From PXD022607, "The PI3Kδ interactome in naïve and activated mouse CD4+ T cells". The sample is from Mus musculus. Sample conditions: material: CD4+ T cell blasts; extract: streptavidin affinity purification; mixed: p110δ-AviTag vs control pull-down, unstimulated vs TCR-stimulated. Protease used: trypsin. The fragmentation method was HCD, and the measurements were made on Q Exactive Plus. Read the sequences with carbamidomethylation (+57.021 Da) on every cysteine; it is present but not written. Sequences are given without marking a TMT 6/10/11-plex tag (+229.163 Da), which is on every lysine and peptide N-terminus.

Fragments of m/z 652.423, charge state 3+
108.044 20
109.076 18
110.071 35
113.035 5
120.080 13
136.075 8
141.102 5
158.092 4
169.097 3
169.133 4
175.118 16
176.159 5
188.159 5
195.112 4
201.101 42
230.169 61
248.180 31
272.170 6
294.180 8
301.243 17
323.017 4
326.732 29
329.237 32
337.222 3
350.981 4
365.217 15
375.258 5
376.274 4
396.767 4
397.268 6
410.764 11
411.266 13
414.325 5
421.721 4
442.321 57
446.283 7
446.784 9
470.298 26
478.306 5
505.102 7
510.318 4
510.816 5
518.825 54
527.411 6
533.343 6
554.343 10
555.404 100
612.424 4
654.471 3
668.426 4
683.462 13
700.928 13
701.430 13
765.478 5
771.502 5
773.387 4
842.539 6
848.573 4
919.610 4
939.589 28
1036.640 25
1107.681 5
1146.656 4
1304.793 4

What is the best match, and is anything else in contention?
1. VLLPPVAPPAAAKPR, 0.99

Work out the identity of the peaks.
b3 at 555.40, intact tag at 230.17, b2 at 442.32, y8(2+) at 518.83, b1 at 329.24, y7 at 939.59, y7(2+) at 470.30, y8 at 1036.64, a1 at 301.24, y1 at 175.12, PPVA internal at 365.22, y12(2+)+i at 701.43, y12(2+) at 700.93, y9(2+) at 554.34, PPV internal at 294.18, y2 at 272.17, y6 at 842.54, a3 at 527.41, y9 at 1107.68, PPAAAK internal at 765.48, y5 at 771.50, AP-28 internal at 141.10, a2 at 414.33, y1-17 at 158.09, PP internal at 195.11, b6 at 848.57, PAAAK internal at 668.43, b7 at 919.61, AP internal at 169.10

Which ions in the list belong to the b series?
b1, b2, b3, b6 and b7.

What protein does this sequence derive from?
Round spermatid basic protein 1-like (Rsbn1l, D3Z0K6), residues 130 to 144.

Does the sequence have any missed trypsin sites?
Missed cleavages: none.

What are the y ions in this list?
y1, y2, y5, y6, y7, y8, y9 and y12.